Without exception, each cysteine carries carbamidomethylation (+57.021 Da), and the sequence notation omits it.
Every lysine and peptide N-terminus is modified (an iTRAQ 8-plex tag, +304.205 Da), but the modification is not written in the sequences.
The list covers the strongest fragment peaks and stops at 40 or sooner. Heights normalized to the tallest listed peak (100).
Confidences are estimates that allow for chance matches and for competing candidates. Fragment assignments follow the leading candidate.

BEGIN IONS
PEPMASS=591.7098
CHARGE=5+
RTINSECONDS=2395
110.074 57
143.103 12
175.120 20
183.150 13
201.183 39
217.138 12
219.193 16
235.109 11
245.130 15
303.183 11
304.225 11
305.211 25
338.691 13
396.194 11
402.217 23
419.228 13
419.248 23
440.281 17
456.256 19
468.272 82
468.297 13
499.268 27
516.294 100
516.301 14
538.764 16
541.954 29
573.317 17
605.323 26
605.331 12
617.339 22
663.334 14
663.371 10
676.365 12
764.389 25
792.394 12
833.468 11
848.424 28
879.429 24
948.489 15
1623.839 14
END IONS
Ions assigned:
| m/z | ion |
|---|---|
| 175.120 | y1 |
| 419.248 | y3 |
| 516.294 | y4 |
| 617.339 | y5 |
| 879.429 | y7 |
| 468.272 | b1 |
| 605.331 | b2 |
| 676.365 | b3 |
| 338.691 | b3²⁺ |
| 396.194 | b4²⁺ |
| 848.424 | b5 |
| 538.764 | b7²⁺ |
| 1623.839 | b9 |
| 541.954 | b9³⁺ |
| 402.217 | y3-NH3 |
| 499.268 | y4-NH3 |
| 440.281 | a1 |
| 110.074 | imm. H |
| 305.211 | tag ion |
Best candidate: YHAN(+0.98)GIDKDPIEIDFTPPFR
Est. probability: 98%
Mods: deamidation on N4
Theoretical neutral mass: 2953.5435 Da
Error: -10.4 ppm
Bonds covered: 12 of 19
Order taken from the database: I6-D7, K8-D9, P10-I13, D14-F15, P18-F19

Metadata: Sample organism: Arachis hypogaea. Sample details: run type: fraction series; material: shell; extract: high-pH reversed-phase peptide fraction; itraq channels: mixed treatment conditions. Enzyme: trypsin. The measurements were made on TripleTOF 5600.